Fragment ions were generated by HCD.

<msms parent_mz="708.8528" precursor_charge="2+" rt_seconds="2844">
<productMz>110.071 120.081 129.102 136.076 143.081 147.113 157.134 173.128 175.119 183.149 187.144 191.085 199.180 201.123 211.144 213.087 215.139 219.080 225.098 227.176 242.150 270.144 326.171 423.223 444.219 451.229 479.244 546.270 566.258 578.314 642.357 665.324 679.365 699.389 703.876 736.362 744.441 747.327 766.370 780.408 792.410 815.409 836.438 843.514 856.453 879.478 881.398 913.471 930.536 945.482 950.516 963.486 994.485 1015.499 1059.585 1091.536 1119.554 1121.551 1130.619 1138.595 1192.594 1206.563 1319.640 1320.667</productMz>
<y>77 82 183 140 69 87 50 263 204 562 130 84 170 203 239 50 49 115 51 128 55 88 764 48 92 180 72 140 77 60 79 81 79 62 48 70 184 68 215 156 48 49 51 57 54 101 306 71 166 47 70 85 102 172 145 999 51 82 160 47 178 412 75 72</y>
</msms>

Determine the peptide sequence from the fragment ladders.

The precursor has m/z 708.8528 and charge 2+, which gives a neutral mass of 1415.691 Da.

y series, reading in from the C-terminus, initial value water plus a proton (19.018):
y1 175.119: +156.101 = R
y3 451.229: +276.110 = maybe E + F; order not shown
y4 566.258: +115.029 = D
y5 665.324: +99.066 = V
y6 766.370: +101.046 = T
y7 881.398: +115.028 = D
y8 994.485: +113.087 = L/I
y9 1091.536: +97.051 = P
y10 1206.563: +115.027 = D
y11 1319.640: +113.077 = L/I
Going from the last y ion to the whole peptide (MH+): 97.06 = P

Reading from the N-terminal end, the b series starts at a proton (1.007):
b2 211.144: +210.137 = maybe L/I + P; order not shown
b3 326.171: +115.027 = D
b4 423.223: +97.052 = P

Result: PLDPLDTVD[gap 276.110]R, incomplete where a mass is shown. Read L as L or I.

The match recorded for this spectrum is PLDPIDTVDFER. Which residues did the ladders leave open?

276.110 = FE (calculated 276.111)
Its calculated mass is 1415.693 Da, and the precursor gives 1415.691.

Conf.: almost certain
Ions assigned: 120.081 imm F, 173.128 TV-CO internal, 175.119 y1, 183.149 a2, 201.123 TV internal, 211.144 b2, 213.087 DP internal, 326.171 b3, 423.223 b4, 451.229 y3, 546.270 y9(2+), 566.258 y4, 665.324 y5, 766.370 y6, 881.398 y7, 994.485 y8, 1091.536 y9, 1206.563 y10, 1319.640 y11